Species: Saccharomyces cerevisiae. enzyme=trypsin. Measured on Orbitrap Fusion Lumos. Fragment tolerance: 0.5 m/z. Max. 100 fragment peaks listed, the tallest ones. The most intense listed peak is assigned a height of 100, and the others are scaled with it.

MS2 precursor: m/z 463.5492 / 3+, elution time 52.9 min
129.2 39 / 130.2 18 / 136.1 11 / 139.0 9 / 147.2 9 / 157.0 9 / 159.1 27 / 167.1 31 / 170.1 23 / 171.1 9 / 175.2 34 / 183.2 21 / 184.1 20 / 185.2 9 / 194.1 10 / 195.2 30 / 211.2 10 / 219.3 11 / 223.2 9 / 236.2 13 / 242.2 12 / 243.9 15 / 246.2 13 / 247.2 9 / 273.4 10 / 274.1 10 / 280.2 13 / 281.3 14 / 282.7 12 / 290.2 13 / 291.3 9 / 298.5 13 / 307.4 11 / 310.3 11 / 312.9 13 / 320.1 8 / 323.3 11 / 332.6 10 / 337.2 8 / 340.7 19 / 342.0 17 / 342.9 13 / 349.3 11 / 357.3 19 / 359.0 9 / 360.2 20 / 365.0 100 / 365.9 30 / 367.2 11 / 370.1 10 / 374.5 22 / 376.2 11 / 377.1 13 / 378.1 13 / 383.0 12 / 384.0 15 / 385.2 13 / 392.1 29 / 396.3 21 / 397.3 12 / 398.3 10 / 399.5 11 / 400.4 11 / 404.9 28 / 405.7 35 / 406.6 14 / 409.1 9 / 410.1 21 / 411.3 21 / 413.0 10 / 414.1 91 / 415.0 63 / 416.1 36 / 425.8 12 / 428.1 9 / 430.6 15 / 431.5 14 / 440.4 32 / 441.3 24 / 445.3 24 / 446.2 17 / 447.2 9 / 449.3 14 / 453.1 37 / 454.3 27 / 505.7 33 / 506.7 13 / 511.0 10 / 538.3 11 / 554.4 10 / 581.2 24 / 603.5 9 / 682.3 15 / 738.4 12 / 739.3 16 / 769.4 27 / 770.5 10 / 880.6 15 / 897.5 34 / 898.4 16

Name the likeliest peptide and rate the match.
NS(+79.97)PIQSTKYDR - 99%

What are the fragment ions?
immonium Y = 136.1; y1 = 175.2; y2 = 290.2; y5^2+ = 342.0; b7^2+ = 404.9; y7^2+ = 449.3; y3 = 453.1; y8^2+ = 505.7; y9^2+ = 554.4; y4 = 581.2; y6 = 769.4; y6 isotope = 770.5; y7 = 897.5; y7 isotope = 898.4

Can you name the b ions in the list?
b7.

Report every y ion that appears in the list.
y1, y2, y3, y4, y5, y6, y7, y8 and y9.

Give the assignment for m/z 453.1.
The peak at m/z 453.1 is assigned to y3, which represents the last 3 residues (YDR), charge 1+.

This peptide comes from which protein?
Chromatin assembly factor 1 subunit A (RLF2, Q12495), residues 93 to 103.